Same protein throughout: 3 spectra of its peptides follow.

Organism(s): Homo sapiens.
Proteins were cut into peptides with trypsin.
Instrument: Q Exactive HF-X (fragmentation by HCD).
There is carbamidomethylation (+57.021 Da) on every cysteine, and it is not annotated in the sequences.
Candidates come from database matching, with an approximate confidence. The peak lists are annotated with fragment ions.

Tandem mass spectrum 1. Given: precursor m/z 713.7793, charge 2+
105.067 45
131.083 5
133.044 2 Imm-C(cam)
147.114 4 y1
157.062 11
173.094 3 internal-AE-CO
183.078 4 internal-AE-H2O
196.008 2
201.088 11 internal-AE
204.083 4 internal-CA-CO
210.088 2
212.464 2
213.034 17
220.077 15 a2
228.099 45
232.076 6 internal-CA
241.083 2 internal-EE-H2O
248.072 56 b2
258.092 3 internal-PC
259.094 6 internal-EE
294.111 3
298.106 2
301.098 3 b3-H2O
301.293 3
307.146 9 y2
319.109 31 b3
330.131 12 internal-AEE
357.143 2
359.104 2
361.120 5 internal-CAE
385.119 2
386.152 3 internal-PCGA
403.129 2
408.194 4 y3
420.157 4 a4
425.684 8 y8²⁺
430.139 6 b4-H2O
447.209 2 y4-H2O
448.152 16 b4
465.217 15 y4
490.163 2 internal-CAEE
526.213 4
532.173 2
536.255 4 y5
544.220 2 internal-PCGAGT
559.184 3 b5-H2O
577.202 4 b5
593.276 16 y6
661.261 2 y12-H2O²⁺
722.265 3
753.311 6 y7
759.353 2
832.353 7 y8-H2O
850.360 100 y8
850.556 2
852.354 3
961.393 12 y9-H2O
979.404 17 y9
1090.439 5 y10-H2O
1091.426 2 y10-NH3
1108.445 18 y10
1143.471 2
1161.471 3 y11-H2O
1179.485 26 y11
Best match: SCAEEPCGAGTCK, 99%

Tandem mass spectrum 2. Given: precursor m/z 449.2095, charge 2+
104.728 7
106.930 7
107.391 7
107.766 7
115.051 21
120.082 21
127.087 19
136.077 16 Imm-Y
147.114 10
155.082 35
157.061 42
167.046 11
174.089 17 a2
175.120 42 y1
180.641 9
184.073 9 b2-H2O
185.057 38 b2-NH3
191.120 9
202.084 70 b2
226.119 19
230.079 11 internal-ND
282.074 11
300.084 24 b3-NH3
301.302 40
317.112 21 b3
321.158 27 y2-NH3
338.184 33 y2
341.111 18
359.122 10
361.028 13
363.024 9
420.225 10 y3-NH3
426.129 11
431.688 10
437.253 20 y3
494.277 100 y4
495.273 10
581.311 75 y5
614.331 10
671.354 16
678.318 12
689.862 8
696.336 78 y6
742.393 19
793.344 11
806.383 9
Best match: SNDSGVYR, 99%

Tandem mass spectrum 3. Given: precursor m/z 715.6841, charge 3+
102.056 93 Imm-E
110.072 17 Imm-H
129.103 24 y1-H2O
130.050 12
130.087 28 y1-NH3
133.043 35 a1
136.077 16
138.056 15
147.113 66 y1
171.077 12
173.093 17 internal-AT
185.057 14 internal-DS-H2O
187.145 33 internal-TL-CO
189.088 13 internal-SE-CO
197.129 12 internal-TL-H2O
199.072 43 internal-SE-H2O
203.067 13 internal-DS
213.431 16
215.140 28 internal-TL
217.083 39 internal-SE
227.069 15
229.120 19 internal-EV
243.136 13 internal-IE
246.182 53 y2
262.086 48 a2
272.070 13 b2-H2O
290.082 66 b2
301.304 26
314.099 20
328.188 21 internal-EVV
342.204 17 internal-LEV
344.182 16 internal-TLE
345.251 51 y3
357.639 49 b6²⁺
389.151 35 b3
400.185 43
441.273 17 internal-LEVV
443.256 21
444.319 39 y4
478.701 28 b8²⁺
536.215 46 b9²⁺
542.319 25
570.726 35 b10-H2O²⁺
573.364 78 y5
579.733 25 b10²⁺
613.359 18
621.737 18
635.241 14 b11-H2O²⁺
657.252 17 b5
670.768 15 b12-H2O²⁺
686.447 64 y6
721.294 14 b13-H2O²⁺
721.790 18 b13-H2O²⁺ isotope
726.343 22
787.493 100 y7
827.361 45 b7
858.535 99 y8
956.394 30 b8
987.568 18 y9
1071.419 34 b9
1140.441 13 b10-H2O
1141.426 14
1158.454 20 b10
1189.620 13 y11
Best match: CEVMHGIEDSEATLEVVVK, 99%

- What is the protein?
  Aggrecan core protein (ACAN, P16112).